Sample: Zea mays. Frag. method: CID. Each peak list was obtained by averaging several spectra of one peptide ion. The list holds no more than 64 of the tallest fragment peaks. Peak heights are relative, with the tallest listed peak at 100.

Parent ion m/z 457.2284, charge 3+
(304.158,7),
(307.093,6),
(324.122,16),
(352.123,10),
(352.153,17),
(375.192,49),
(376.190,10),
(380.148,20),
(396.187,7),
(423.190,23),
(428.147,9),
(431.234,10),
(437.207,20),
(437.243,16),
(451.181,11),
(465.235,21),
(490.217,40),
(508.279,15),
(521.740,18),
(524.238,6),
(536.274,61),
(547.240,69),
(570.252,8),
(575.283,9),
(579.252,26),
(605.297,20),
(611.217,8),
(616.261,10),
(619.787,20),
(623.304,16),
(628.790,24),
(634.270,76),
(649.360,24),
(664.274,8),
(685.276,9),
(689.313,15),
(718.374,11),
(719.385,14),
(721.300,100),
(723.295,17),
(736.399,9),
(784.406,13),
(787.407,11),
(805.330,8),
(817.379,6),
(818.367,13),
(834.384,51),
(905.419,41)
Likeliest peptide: LVDHALSSGDAER
Reliability: 0.99
Modifications: none | Molecular formula: C56H92N18O22 | Calculated monoisotopic mass: 1368.6634 Da | Explained intensity: 75% | Cleavages seen: 11 of 12
Interpreted peaks:
(304.158,7) [y2],
(307.093,6) [unassigned],
(324.122,16) [int. DHA],
(352.123,10) [unassigned],
(352.153,17) [y7-18^2+],
(375.192,49) [y3],
(376.190,10) [y3 isotope],
(380.148,20) [unassigned],
(396.187,7) [unassigned],
(423.190,23) [int. VDHA],
(428.147,9) [unassigned],
(431.234,10) [unassigned],
(437.207,20) [int. DHAL],
(437.243,16) [a4],
(451.181,11) [unassigned],
(465.235,21) [b4],
(490.217,40) [y4],
(508.279,15) [a5],
(521.740,18) [y10^2+],
(524.238,6) [unassigned],
(536.274,61) [b5],
(547.240,69) [y5],
(570.252,8) [y11-18^2+],
(575.283,9) [unassigned],
(579.252,26) [y11^2+],
(605.297,20) [unassigned],
(611.217,8) [unassigned],
(616.261,10) [y6-18],
(619.787,20) [y12-18^2+],
(623.304,16) [unassigned],
(628.790,24) [y12^2+],
(634.270,76) [y6],
(649.360,24) [b6],
(664.274,8) [unassigned],
(685.276,9) [unassigned],
(689.313,15) [unassigned],
(718.374,11) [b7-18],
(719.385,14) [unassigned],
(721.300,100) [y7],
(723.295,17) [unassigned],
(736.399,9) [unassigned],
(784.406,13) [unassigned],
(787.407,11) [unassigned],
(805.330,8) [unassigned],
(817.379,6) [unassigned],
(818.367,13) [unassigned],
(834.384,51) [y8],
(905.419,41) [y9]